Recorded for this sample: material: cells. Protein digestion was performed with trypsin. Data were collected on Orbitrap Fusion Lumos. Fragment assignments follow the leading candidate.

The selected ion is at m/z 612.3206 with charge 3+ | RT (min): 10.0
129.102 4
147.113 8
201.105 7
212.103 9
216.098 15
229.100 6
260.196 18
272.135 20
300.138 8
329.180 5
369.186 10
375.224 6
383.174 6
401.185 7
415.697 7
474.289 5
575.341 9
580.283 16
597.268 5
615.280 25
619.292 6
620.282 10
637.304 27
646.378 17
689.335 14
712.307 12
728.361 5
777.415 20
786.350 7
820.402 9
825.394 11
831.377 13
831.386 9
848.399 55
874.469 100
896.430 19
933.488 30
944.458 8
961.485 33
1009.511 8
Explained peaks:
y1 +K: 147.113
y2 +I: 260.196
y3 +D: 375.224
y4 +V: 474.289
y5 +T: 575.341
y6 +A: 646.378
y7 +M: 777.415
y8 +P: 874.469
b2 +RD: 272.135
b3 +P: 369.186
b5 +PN: 580.283
b6 +G: 637.304
b8 +PN: 848.399
b9 +L: 961.485
y1-18: 129.102
b6-18: 619.292
b6-17: 620.282
b8-17: 831.377
b8-18^2: 415.697
b9-17: 944.458
a8: 820.402
a9: 933.488
int(PM-28): 201.105
int(PN): 212.103
int(PM): 229.100
int(PMA): 300.138
int(PMAT): 401.185
int(PMATVD): 615.280
Possible sequences:
- RDPPNGPNLPMATVDIK, 0.99
Molecular formula: C79H131N23O25S
Backbone bonds with an ion: 13 of 16
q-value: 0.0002
Observed mass: 1833.940 Da